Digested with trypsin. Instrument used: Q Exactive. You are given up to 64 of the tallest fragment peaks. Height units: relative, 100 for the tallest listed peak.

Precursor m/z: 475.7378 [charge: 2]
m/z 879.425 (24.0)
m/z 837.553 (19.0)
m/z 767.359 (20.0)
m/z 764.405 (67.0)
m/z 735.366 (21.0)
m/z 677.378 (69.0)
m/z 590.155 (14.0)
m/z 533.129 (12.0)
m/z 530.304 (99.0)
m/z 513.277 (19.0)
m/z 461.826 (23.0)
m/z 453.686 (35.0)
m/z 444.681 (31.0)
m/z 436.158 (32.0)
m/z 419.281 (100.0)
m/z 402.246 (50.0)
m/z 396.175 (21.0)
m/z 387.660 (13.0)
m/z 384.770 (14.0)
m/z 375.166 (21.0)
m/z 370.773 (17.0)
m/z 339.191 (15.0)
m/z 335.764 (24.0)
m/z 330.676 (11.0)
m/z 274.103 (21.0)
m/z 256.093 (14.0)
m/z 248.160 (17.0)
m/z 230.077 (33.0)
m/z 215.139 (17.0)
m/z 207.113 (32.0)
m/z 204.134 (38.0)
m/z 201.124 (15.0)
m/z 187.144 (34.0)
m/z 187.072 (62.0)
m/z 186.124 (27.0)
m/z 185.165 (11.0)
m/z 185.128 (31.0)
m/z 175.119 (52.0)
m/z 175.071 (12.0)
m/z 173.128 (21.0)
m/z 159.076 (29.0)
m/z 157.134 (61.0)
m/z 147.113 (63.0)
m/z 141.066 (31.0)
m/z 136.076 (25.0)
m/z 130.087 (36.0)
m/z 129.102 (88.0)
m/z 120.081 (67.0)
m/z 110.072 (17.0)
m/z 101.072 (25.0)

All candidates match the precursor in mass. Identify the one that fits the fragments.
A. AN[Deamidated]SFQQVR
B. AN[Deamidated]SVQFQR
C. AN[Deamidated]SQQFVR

A.

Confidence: almost certain, 99%
Assignments:
- 101.072: Q immonium
- 120.081: F immonium
- 159.076: a2
- 175.119: y1
- 187.072: b2
- 256.093: b3-H2O
- 274.103: b3
- 330.676: y5-NH3^2+
- 339.191: y5^2+
- 402.246: y3
- 513.277: y4-NH3
- 530.304: y4
- 677.378: y5
- 764.405: y6
- 879.425: y7